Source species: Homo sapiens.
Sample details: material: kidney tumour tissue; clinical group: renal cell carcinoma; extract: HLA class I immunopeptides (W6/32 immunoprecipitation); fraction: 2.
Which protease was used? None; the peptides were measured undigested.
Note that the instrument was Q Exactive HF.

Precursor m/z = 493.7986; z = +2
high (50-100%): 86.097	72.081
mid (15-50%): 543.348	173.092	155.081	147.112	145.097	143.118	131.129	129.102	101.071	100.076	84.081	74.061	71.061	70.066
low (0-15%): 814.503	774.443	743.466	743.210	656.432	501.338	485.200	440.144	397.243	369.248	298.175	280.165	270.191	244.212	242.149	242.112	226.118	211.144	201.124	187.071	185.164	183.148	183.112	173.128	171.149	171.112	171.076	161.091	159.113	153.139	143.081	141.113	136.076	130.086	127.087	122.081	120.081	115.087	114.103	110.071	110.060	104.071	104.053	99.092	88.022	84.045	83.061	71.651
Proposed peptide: ATASIPSLVK
ID confidence: very high, 99%
Next best: none close
Calculated monoisotopic mass: 985.5808 Da; Precursor error: +1.9 ppm; Share of listed intensity explained: 55%; Protein match: Lipoyl amidotransferase LIPT1, mitochondrial (LIPT1, Q9Y234); Position in protein: 204-213; Taxon: Homo sapiens; Residues whose order the peaks leave open: A1-T2, P6-V9
Marked peaks: y1 147.112, y5 543.348, y6 656.432, y7 743.466, y8 814.503, b2 173.092, y1-H2O 129.102, y1-NH3 130.086, b2-H2O 155.081, b3-H2O 226.118, a2 145.097, internal-SI-CO 173.128, internal-SI-H2O 183.112, internal-IP-CO 183.148, internal-SI 201.124, internal-IP 211.144, internal-SIP-H2O 280.165, internal-SIP 298.175, internal-PSLV 397.243, imm. P 70.066, imm. V 72.081, imm. T 74.061, imm. K-NH3 84.081, imm. L/I 86.097